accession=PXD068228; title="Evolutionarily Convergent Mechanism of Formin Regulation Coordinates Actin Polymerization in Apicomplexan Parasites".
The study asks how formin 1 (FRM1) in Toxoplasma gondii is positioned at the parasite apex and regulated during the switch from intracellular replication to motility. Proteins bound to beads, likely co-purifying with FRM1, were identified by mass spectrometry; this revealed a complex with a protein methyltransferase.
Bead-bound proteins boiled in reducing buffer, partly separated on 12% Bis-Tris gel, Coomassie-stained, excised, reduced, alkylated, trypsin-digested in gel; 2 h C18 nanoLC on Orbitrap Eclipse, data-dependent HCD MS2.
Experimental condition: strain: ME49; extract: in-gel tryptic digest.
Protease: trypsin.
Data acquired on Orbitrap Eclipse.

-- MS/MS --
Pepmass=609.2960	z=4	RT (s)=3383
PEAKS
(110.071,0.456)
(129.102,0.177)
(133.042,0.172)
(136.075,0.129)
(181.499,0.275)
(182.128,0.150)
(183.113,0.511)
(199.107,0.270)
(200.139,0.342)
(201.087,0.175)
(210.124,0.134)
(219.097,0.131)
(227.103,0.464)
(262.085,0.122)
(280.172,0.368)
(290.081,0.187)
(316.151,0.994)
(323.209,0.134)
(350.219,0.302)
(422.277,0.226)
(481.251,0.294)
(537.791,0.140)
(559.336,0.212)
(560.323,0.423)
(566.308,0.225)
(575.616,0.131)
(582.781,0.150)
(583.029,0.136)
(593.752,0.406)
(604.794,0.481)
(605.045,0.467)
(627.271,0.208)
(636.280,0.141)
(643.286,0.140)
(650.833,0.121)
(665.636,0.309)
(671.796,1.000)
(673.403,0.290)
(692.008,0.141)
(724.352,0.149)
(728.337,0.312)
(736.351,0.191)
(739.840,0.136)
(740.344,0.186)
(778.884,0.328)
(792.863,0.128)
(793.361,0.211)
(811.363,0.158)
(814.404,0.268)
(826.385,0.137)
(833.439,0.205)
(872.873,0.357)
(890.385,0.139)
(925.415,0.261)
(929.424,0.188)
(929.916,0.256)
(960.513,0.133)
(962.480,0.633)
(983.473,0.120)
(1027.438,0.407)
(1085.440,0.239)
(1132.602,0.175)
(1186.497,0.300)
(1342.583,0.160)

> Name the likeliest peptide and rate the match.
1. QVLVHIC[+57.0215]EIGVTC[+57.0215]NSDRHPEA [secure]

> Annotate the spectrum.
110.071 is imm H | 133.042 is imm C(cam) | 199.107 is int(PE-CO) | 200.139 is a2+ | 201.087 is y2-H2O+ | 210.124 is b2-H2O+ | 219.097 is y2+ | 227.103 is int(PE) | 262.085 is int(TC[+57.0215]) | 280.172 is b5-H2O++ | 290.081 is int(C[+57.0215]E) | 316.151 is y3+ | 323.209 is b3-H2O+ | 350.219 is int(LVH) | 422.277 is b4-H2O+ | 481.251 is b8-H2O++ | 537.791 is b9-H2O++ | 559.336 is b5-H2O+ | 560.323 is b5-NH3+ | 566.308 is b10-H2O++ | 593.752 is y10++ | 604.794 is precursor-H2O++++ | 605.045 is precursor-NH3++++ | 643.286 is y11++ | 665.636 is y17+++ | 671.796 is y12++ | 673.403 is b6-NH3+ | 728.337 is y13++ | 736.351 is y19+++ | 792.863 is y14++ | 793.361 is y7-H2O+ | 811.363 is y7+ | 833.439 is b7-NH3+ | 872.873 is y15++ | 925.415 is y8+ | 929.424 is y16++ | 962.480 is b8-NH3+ | 1085.440 is y9+ | 1132.602 is b10-NH3+ | 1186.497 is y10+ | 1342.583 is y12+

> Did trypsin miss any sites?
1, on the C-terminal side of R17.